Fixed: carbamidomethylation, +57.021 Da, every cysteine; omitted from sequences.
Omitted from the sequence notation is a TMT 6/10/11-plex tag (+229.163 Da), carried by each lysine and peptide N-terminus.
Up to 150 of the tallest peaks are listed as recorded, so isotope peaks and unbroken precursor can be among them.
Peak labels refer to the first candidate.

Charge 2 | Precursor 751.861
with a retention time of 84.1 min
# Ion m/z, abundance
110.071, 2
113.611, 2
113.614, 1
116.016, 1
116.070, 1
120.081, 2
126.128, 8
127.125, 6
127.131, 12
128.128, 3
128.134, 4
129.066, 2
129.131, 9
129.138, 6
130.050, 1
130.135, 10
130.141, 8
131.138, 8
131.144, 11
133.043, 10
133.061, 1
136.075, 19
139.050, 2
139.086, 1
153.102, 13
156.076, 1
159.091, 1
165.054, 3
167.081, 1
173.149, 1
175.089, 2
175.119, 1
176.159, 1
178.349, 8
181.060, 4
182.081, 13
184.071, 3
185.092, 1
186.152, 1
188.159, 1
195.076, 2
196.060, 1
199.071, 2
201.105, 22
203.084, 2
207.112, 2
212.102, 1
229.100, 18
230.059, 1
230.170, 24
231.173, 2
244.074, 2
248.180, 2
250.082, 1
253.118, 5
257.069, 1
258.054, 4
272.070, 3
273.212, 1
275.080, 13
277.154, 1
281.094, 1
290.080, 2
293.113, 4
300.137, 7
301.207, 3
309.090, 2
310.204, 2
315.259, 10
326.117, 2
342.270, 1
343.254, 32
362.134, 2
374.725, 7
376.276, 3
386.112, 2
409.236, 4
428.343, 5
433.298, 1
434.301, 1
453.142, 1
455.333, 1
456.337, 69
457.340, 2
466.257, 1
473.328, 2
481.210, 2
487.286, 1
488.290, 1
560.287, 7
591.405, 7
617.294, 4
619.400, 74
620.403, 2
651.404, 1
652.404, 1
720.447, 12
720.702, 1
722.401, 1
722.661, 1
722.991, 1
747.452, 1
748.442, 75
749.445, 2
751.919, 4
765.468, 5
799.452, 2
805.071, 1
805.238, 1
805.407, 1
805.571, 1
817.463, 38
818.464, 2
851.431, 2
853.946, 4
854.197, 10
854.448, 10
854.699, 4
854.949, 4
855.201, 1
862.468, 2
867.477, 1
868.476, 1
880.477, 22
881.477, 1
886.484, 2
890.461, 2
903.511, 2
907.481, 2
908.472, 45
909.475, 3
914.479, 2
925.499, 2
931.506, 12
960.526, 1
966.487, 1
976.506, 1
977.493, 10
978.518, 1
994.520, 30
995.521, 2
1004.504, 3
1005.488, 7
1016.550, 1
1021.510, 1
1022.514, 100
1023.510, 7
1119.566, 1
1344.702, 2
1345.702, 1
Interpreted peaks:
mz,ion
182.081,y1+ +Y
253.118,y2+ +A
481.210,y4+ +PM
343.254,b1+ +L
456.337,b2+ +L
619.400,b3+ +Y
748.442,b4+ +E
908.472,b5+ +C
1022.514,b6+ +N
1119.566,b7+ +P
890.461,b5-H2O+
1004.504,b6-H2O+
1005.488,b6-NH3+
315.259,a1+
428.343,a2+
591.405,a3+
720.447,a4+
880.477,a5+
994.520,a6+
175.089,internal MA-CO
201.105,internal PM-CO
203.084,internal MA
212.102,internal NP
229.100,internal PM
272.070,internal EC-H2O
275.080,internal CN
277.154,internal LY
290.080,internal EC
293.113,internal YE
300.137,internal PMA
453.142,internal YEC
133.043,immonium C(cam)
136.075,immonium Y
230.170,tag ion
126.128,reporter ion
127.125,reporter ion
127.131,reporter ion
128.128,reporter ion
128.134,reporter ion
129.131,reporter ion
129.138,reporter ion
130.135,reporter ion
130.141,reporter ion
131.138,reporter ion
131.144,reporter ion
231.173,tag ion isotope
457.340,b2+ isotope
620.403,b3+ isotope
749.445,b4+ isotope
881.477,a5+ isotope
909.475,b5+ isotope
995.521,a6+ isotope
1023.510,b6+ isotope
Possible peptides:
  LLYECNPMAY (prob. 99%)
PTMs: only the fixed ones; Monoisotopic mass: 1501.7148 Da; Intensity explained: 74%; Cleavages seen: 9 of 9; Protein's organism: Homo sapiens; Observed mass: 1501.707 Da; Order not shown by the fragments: none

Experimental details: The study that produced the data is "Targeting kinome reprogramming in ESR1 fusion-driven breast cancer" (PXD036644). The study covers Homo sapiens and Mus musculus. Sample conditions: material: patient-derived xenograft tumor; clinical group: ER-positive breast cancer; fraction: 05. The protease used was trypsin. Acquired on LTQ Orbitrap with HCD.